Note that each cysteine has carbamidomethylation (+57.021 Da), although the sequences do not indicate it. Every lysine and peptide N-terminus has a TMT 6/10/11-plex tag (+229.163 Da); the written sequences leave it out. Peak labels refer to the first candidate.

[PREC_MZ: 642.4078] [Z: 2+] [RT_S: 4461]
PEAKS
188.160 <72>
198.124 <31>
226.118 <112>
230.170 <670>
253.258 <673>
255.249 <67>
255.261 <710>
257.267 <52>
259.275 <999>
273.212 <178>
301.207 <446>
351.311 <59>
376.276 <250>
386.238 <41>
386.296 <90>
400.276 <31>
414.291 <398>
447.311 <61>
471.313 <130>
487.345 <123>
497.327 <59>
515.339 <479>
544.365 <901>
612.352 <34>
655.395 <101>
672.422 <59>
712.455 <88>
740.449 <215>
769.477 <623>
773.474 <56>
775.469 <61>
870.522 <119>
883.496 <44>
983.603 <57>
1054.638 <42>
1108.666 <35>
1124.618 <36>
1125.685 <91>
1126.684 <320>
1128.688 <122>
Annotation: 376.28 y1 | 447.31 y2 | 544.37 y3 | 672.42 y4 | 769.48 y5 | 870.52 y6 | 983.60 y7 | 301.21 b1 | 414.29 b2 | 515.34 b3 | 740.45 b5 | 655.40 y4-NH3 | 497.33 b3-H2O | 273.21 a1 | 386.30 a2 | 487.35 a3 | 712.46 a5 | 198.12 PQ-CO internal | 226.12 PQ internal | 230.17 intact tag
Ranking:
- ALTPQPAK (99%)
Modified residues: only the fixed ones | Precursor mass error: -0.3 ppm | Bonds covered: 7 of 7 | Precursor neutral mass: 1282.801 Da | Residues whose order the peaks leave open: none

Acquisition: Taxon: Mytilus galloprovincialis. Experimental condition: run type: fraction series; material: gills; mixed conditions: control, solvent control (acetone) and TDCPP 10 µg/L at 7 and 28 days; extract: high pH reversed-phase peptide fraction; fraction: fraction 6. Enzymatic digestion was performed using trypsin. The data come from LTQ Orbitrap Elite.